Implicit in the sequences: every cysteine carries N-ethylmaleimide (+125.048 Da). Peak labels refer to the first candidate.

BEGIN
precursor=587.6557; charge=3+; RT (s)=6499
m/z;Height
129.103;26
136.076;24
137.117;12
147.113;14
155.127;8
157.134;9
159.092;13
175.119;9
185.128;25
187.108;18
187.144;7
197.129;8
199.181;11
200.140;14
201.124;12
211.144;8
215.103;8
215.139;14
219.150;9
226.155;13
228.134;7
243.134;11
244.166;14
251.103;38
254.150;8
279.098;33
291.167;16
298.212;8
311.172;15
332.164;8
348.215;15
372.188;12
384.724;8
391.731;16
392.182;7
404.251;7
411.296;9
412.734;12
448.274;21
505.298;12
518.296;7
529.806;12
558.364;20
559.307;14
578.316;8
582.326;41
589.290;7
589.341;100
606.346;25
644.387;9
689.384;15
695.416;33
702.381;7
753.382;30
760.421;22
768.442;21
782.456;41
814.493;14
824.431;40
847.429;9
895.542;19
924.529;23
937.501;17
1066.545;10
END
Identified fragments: y(1)-H2O (129.103), y(1) (147.113), y(3) (291.167), internal IAM[+15.9949] (332.164), b(3) (372.188), y(4) (404.251), b(7)++ (412.734), y(5) (505.298), b(5) (582.326), y(6) (606.346), y(7)-CH4SO (689.384), b(6) (695.416), y(7) (753.382), y(8)-CH4SO (760.421), y(9) (937.501), y(10) (1066.545)
Best candidate: NKEPLIQ[+0.9840]IAM[+15.9949]TTLGSK
Chance of being right: 99%
Monoisotopic mass: 1759.9390 Da
Backbone bonds with an ion: 10 of 15
Neutral mass: 1759.945 Da

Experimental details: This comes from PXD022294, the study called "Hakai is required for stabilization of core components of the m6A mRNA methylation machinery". Taxonomy: Drosophila melanogaster. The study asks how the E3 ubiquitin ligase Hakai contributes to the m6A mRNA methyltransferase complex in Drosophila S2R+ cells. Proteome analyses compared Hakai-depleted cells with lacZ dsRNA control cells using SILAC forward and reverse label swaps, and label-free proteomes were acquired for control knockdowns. Conditions of this sample: strain: S2R+; material: cells; silac mix: Hakai knockdown (heavy) vs lacZ control knockdown (light), forward. The proteins underwent trypsin digestion. For these measurements the instrument was Q Exactive Plus and fragmentation was done by HCD.